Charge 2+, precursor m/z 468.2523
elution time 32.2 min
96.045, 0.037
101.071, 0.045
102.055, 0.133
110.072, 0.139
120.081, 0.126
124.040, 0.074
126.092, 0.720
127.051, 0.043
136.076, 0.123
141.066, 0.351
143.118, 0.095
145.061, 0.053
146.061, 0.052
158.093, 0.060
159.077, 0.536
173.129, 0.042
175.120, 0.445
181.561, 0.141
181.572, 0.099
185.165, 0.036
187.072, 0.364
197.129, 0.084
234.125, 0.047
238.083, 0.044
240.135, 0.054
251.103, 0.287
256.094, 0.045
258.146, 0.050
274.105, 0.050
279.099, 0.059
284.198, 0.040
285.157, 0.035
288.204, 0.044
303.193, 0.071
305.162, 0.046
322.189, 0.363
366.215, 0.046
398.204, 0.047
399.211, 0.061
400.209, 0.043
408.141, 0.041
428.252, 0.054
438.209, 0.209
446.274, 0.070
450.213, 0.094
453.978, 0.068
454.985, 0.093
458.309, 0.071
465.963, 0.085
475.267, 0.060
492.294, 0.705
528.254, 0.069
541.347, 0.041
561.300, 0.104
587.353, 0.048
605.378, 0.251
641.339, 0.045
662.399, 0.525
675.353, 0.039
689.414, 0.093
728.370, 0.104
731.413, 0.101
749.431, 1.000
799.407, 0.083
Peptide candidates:
#1 GESGLK(ac)FR (99%)
Mods: acetylation on K6; Elemental formula: C41H66N12O13; Backbone bonds with an ion: 6 of 7; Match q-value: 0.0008; From protein: Transcription initiation factor TFIID subunit 4 (TAF4, P50105); Organism: Saccharomyces cerevisiae; Neutral mass: 934.490 Da; Residues whose order the peaks leave open: G1-E2
Matched peaks: y6 = 749.43 | immonium K(ac)-NH3 = 126.09 | y3 = 492.29 | a2 = 159.08 | y5 = 662.40 | y1 = 175.12 | b2 = 187.07 | y2 = 322.19 | y4 = 605.38 | immonium E = 102.06 | immonium F = 120.08 | immonium K(ac) = 143.12 | y4²⁺ = 303.19 | y1-NH3 = 158.09 | y3-NH3 = 475.27 | SGL-H2O internal = 240.14 | SGLK(ac) internal = 428.25 | SG internal = 145.06 | b3 = 274.11 | SGL internal = 258.15 | y6-H2O²⁺ = 366.22 | y2-NH3 = 305.16 | b3-H2O = 256.09 | SG-H2O internal = 127.05 | LK(ac) internal = 284.20

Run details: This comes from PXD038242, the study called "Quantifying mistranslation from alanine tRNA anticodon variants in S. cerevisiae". Organism(s): Saccharomyces cerevisiae. The sample: material: cells; medium: medium lacking leucine and uracil. The peptides come from proteins digested with trypsin. The mass spectrometer used was Orbitrap Eclipse, with HCD as the fragmentation method.